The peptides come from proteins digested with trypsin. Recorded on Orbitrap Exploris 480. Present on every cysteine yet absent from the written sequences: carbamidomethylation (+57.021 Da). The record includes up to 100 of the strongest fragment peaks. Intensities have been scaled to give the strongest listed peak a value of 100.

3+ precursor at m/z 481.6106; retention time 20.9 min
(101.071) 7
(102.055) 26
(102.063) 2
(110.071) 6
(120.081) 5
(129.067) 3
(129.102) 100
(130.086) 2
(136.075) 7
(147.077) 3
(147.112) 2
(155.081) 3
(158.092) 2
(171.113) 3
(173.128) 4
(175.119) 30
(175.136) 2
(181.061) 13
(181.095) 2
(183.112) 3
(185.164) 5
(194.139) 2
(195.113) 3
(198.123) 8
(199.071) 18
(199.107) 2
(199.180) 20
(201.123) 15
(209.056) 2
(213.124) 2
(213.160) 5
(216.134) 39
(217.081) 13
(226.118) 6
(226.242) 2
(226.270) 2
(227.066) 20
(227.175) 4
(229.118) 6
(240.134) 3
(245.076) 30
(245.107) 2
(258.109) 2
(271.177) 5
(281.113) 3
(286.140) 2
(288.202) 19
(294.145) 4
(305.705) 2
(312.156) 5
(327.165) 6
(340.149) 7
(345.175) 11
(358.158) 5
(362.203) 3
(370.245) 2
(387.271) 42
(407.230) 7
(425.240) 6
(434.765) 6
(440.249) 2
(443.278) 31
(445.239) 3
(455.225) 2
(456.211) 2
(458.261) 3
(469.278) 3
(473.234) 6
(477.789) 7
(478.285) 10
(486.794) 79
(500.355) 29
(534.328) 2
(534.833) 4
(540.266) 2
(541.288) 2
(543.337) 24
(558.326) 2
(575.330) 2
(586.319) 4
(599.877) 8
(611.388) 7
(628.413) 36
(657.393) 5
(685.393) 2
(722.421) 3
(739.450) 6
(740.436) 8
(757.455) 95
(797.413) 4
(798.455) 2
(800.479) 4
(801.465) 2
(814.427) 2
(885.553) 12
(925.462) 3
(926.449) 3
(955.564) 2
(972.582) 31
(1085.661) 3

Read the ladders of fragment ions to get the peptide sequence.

Precursor: m/z 481.6106; charge: 3+; neutral mass: 1441.810 Da.

y ions read from the C-terminal end; the starting point is water plus a proton (19.018):
y1 175.119: +156.101 = R
y2 288.202: +113.083 = L/I
y3 387.271: +99.069 = V
y4 500.355: +113.084 = L/I
y5 628.413: +128.058 = Q
y6 757.455: +129.042 = E
y7 885.553: +128.098 = K
y8 972.582: +87.029 = S
y9 1085.661: +113.079 = L/I
Whole peptide (MH+) minus the last y ion: 357.16 = a gap, not read here

b ladder, read from the N-terminal end, beginning with a proton (1.007):
b2 245.076: +244.069 = possibly D + E, or M(+15.99) + P (order not shown)
b3 358.158: +113.082 = L/I

Result: <244.069>LLSKEQLVLR, incomplete where a mass is shown. L is written for L/I.

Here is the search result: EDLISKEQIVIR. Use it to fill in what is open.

ED accounts for the 244.069 gap (calc. 244.070).
Its calculated mass is 1441.814 Da, and the precursor gives 1441.810.

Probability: 0.99
Peak annotations:
175.119,y1
288.202,y2
387.271,y3
194.139,y3^2
500.355,y4
628.413,y5
757.455,y6
885.553,y7
443.278,y7^2
972.582,y8
486.794,y8^2
1085.661,y9
543.337,y9^2
599.877,y10^2
657.393,y11^2
245.076,b2
358.158,b3
158.092,y1-NH3
271.177,y2-NH3
370.245,y3-NH3
611.388,y5-NH3
739.450,y6-H2O
740.436,y6-NH3
434.765,y7-NH3^2
955.564,y8-NH3
477.789,y8-H2O^2
478.285,y8-NH3^2
534.328,y9-H2O^2
227.066,b2-H2O
340.149,b3-H2O
540.266,b5-H2O
925.462,b8-H2O
926.449,b8-NH3
102.055,a1
217.081,a2
173.128,internal-IS-CO
183.112,internal-IS-H2O
185.164,internal-IV-CO
198.123,internal-SK-H2O
199.180,internal-LI-CO
201.123,internal-IS
213.160,internal-IV
216.134,internal-SK
227.175,internal-LI
229.118,internal-DL
258.109,internal-EQ
327.165,internal-SKE-H2O
345.175,internal-SKE
458.261,internal-ISKE
473.234,internal-SKEQ
101.071,imm(Q)